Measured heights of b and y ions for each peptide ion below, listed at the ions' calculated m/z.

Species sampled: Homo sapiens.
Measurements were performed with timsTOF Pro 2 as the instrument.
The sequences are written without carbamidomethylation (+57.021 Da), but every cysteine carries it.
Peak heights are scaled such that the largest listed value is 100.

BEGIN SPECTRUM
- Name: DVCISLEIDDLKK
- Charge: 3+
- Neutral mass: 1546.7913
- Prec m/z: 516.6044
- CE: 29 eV
# Product m/z	I	assignment
275.208	27	y2
309.676	52	y5++
366.219	30	y6++
487.282	85	y8++
503.319	68	y4
530.798	28	y9++
575.249	66	b5
618.346	94	y5
731.430	77	y6
860.472	57	y7
973.556	100	y8
1060.589	32	y9
END SPECTRUM

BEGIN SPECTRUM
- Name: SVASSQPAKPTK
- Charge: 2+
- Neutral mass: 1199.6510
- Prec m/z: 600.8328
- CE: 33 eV
# Product m/z	I	assignment
345.213	100	y3
473.308	24	y4
641.398	47	y6
856.489	79	y8
943.521	44	y9
1014.558	13	y10
END SPECTRUM

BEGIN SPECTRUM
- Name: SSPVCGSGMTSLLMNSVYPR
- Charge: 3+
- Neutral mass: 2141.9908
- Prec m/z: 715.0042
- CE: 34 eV
# Product m/z	I	assignment
272.124	16	b3
272.172	24	y2
435.235	100	y3
531.223	13	b5
534.303	37	y4
621.336	98	y5
732.298	45	b8
735.378	28	y6
866.419	77	y7
979.503	53	y8
1051.418	37	b11
1092.587	39	y9
1179.619	54	y10
1277.586	27	b13
1555.761	62	y14
END SPECTRUM